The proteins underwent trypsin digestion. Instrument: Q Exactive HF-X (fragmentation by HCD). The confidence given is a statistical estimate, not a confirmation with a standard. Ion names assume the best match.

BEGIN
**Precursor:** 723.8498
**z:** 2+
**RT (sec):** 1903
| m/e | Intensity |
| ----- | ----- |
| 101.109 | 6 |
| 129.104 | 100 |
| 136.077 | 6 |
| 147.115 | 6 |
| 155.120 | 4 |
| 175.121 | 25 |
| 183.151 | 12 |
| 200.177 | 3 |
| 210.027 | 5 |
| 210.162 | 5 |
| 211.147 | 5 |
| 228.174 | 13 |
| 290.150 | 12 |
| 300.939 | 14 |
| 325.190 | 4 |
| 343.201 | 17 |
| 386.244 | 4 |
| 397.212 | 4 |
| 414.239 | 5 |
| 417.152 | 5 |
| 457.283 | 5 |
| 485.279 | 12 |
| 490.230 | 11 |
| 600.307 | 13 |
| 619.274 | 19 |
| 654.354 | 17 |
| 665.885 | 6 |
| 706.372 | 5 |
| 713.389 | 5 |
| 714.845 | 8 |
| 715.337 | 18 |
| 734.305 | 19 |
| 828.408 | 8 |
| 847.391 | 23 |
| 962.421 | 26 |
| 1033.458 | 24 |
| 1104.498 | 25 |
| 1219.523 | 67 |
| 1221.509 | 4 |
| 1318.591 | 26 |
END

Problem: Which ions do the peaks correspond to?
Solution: 175.121 = y1 +R; 290.150 = y2 +D; 490.230 = y4 +AE; 619.274 = y5 +E; 734.305 = y6 +D; 847.391 = y7 +I; 962.421 = y8 +D; 1033.458 = y9 +A; 1104.498 = y10 +A; 1219.523 = y11 +D; 1318.591 = y12 +V; 228.174 = b2 +KV; 343.201 = b3 +D; 414.239 = b4 +A; 485.279 = b5 +A; 600.307 = b6 +D; 713.389 = b7 +I; 210.162 = b2-18; 211.147 = b2-17; 325.190 = b3-18; 397.212 = b4-17; 101.109 = a1; 200.177 = a2; 386.244 = a4; 457.283 = a5; 714.845 = p-18^2; 715.337 = p-17^2

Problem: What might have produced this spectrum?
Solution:
- KVDAADIDEAEDR (confidence 99%)

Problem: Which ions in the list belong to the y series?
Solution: y1, y2, y4, y5, y6, y7, y8, y9, y10, y11 and y12.

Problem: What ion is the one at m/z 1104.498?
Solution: m/z 1104.498 represents y10, namely the last 10 residues (AADIDEAEDR), charge 1+.